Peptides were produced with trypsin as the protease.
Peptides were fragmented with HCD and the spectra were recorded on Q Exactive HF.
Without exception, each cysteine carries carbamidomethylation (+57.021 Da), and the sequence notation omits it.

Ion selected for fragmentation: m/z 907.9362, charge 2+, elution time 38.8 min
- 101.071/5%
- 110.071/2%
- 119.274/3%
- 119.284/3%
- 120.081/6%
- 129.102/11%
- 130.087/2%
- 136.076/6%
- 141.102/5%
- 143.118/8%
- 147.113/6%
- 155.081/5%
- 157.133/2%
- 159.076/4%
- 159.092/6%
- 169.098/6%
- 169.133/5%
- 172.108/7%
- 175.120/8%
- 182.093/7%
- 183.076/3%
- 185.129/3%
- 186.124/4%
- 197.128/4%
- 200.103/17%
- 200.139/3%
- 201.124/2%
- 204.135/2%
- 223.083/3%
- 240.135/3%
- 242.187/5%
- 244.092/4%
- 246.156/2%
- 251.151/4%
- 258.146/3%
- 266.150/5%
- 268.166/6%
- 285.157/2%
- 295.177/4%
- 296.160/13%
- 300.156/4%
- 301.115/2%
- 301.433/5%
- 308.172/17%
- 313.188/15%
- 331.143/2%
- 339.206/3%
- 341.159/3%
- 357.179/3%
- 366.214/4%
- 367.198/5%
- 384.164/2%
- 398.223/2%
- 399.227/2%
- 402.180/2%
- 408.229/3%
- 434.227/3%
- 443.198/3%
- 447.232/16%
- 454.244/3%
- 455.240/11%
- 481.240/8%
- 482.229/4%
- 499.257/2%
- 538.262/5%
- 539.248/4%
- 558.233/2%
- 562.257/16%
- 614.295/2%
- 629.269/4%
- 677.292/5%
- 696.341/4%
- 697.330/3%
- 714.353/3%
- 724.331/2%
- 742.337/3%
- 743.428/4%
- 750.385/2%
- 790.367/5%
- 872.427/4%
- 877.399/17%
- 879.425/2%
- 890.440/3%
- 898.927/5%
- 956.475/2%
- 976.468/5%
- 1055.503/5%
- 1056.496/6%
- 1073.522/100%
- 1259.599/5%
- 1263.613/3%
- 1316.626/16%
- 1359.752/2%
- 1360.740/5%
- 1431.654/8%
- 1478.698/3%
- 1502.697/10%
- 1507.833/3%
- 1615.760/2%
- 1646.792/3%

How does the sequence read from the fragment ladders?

The neutral mass of the precursor (m/z 907.9362, 2+) is 1813.858 Da.

We read the y series from the C-terminus, starting from water plus a proton (19.018):
y1 175.120: +156.102 = R
y2 246.156: +71.036 = A
y4 447.232: +201.076 = a gap that may be N + S (this step gives no order)
y5 562.257: +115.025 = D
y6 677.292: +115.035 = D
y7 790.367: +113.075 = L/I
y8 877.399: +87.032 = S
y9 976.468: +99.069 = V
y10 1073.522: +97.054 = P
y11 1259.599: +186.077 = W
y12 1316.626: +57.027 = G
y13 1431.654: +115.028 = D
y14 1502.697: +71.043 = A
What remains between the final y ion and the whole peptide (MH+)? 312.17 = unidentified residues

b ladder, read from the N-terminal end, beginning with a proton (1.007):
b2 200.103: +199.096 = a gap that may be A + Q (this step gives no order)
b3 313.188: +113.085 = L/I
b 499.257: +186.069 = a gap that may be W, or A + D, or E + G (this step gives no order)

So far the sequence reads [199.096]LADGWPVSLDD[201.076]AR, with masses in place of the unread parts. Leu and Ile weigh the same, so both are written L.

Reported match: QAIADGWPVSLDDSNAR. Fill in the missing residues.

199.096 Da is QA, whose residues add up to 199.096.
201.076 Da is SN, whose residues add up to 201.075.
Peptide mass: 1813.859 Da (calculated).

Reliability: 99%
Peak labels:
175.120: y1
246.156: y2
447.232: y4
562.257: y5
677.292: y6
790.367: y7
877.399: y8
976.468: y9
1073.522: y10
1259.599: y11
1316.626: y12
1431.654: y13
1502.697: y14
1615.760: y15
200.103: b2
313.188: b3
499.257: b5
1055.503: y10-H2O
1056.496: y10-NH3
182.093: b2-H2O
183.076: b2-NH3
295.177: b3-H2O
296.160: b3-NH3
366.214: b4-H2O
367.198: b4-NH3
481.240: b5-H2O
482.229: b5-NH3
538.262: b6-H2O
539.248: b6-NH3
724.331: b7-H2O
101.071: a1
172.108: a2
898.927: prec-H2O²⁺
157.133: int AI-CO
169.133: int PV-CO
185.129: int AI
197.128: int PV
201.124: int SL
244.092: int ADG
300.156: int IAD
341.159: int GWP
357.179: int IADG
159.092: W immonium